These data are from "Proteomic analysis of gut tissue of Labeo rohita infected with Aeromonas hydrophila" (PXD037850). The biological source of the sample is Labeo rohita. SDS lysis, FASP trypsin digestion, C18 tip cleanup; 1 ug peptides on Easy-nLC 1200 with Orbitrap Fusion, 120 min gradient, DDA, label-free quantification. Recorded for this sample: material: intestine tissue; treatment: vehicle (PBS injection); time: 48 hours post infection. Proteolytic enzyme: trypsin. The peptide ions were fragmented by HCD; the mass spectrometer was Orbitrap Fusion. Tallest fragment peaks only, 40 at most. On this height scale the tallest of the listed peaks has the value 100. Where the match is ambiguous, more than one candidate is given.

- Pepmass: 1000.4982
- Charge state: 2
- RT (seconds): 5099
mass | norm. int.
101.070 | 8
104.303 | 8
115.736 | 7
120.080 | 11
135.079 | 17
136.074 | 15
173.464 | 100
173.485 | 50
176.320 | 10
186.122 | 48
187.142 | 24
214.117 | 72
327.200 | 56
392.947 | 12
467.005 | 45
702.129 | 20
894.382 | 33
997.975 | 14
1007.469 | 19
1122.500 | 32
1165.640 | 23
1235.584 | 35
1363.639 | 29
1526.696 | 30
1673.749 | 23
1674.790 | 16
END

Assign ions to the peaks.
{"imm(Q)": 101.070, "imm(F)": 120.080, "imm(Y)": 136.074, "a2": 186.122, "b2": 214.117, "b3": 327.200, "y8": 894.382, "y9": 1007.469, "y10": 1122.500, "y11": 1235.584, "y12": 1363.639, "y13": 1526.696}

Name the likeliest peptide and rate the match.
NVIFYQLDIC(cam)DQGSSLK
Estimated confidence: almost certain, 99%

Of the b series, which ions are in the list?
b2 and b3.